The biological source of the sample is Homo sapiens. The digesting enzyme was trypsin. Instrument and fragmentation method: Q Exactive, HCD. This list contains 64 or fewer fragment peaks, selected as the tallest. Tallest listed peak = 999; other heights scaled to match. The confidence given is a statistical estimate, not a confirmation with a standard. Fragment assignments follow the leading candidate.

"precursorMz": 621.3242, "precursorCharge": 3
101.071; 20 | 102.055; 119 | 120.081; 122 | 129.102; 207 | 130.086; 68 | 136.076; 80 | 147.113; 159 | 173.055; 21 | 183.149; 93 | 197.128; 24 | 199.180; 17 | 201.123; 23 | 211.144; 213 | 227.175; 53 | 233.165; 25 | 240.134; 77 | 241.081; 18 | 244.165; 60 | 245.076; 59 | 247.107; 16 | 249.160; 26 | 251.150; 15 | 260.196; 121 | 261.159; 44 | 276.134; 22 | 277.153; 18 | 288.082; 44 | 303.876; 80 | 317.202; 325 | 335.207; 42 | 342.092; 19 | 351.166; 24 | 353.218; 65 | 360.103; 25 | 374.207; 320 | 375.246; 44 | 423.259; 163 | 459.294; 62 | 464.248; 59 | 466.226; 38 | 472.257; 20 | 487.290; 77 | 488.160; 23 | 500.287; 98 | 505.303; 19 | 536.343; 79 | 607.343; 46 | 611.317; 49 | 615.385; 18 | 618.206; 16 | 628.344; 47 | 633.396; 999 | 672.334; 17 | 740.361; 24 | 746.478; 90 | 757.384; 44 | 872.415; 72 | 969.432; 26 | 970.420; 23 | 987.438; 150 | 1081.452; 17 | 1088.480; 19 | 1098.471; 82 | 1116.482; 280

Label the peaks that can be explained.
- 101.071: Q immonium
- 102.055: E immonium
- 120.081: F immonium
- 129.102: y1-H2O
- 130.086: y1-NH3
- 136.076: Y immonium
- 147.113: y1
- 183.149: int. IP-CO
- 211.144: int. IP
- 233.165: int. LF-CO
- 240.134: b2
- 245.076: int. ED
- 249.160: int. LY-CO
- 260.196: y2
- 261.159: int. LF
- 276.134: int. FQ
- 277.153: int. LY
- 317.202: y5++
- 335.207: b3-H2O
- 342.092: int. EDD-H2O
- 353.218: b3
- 360.103: int. EDD
- 374.207: int. PLY
- 423.259: y3
- 487.290: int. IPLY
- 488.160: int. QEDD
- 500.287: b4
- 536.343: y4
- 611.317: b5-NH3
- 628.344: b5
- 633.396: y5
- 740.361: b6-NH3
- 746.478: y6
- 757.384: b6
- 872.415: b7
- 969.432: b8-H2O
- 970.420: b8-NH3
- 987.438: b8
- 1088.480: a9
- 1098.471: b9-H2O
- 1116.482: b9

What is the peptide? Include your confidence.
* (-17.03)-QKLFQEDDEIPLYLK (confidence 99%)

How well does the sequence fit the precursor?
Since the calculated m/z is 621.3243, the error works out to -0.1 ppm.

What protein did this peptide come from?
Cytochrome c oxidase subunit 7A2, mitochondrial (COX7A2, P14406), residues 32 to 46.